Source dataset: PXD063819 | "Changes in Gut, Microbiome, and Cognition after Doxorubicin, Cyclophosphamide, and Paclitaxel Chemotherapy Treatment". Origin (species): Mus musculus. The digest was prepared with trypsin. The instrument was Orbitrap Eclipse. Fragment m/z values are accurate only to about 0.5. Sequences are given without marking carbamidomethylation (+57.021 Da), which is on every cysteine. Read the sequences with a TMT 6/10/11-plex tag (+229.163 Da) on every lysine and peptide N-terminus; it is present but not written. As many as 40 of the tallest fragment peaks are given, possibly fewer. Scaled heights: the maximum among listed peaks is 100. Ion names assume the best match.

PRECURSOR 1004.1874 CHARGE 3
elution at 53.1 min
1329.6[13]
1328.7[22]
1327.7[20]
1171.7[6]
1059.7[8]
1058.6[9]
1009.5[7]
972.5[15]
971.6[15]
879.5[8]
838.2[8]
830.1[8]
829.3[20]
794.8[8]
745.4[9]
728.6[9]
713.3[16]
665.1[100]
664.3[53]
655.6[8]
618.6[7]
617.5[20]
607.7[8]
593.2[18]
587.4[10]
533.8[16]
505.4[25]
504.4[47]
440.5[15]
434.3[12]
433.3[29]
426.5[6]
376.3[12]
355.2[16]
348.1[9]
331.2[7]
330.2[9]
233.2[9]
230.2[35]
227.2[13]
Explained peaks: y1 +K = 376.3, y2 +G = 433.3, y3 +A = 504.4, y4 +I = 617.5, y5 +Q = 745.4, y7 +PE = 971.6, y8 +S = 1058.6, b1 +K = 587.4, b3 +YE = 879.5, b3^2 = 440.5, b5^2 +EG = 533.8, b7 +FD = 1327.7, b7^2 = 664.3, b8^2 +P = 713.3, b10^2 +YS = 838.2, y4 M+1 = 618.6
Putative peptide: KYEEGFDPYSMFSPEQIAGK - very high
Chemical formula: C130[13C]12H211N26[15N]3O40S; Precursor mass error: +0.0 ppm; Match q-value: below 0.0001; Protein match: Harmonin (Ush1c, Q9ES64); Location: 732-751; Species: Mus musculus; Neutral mass: 3009.540 Da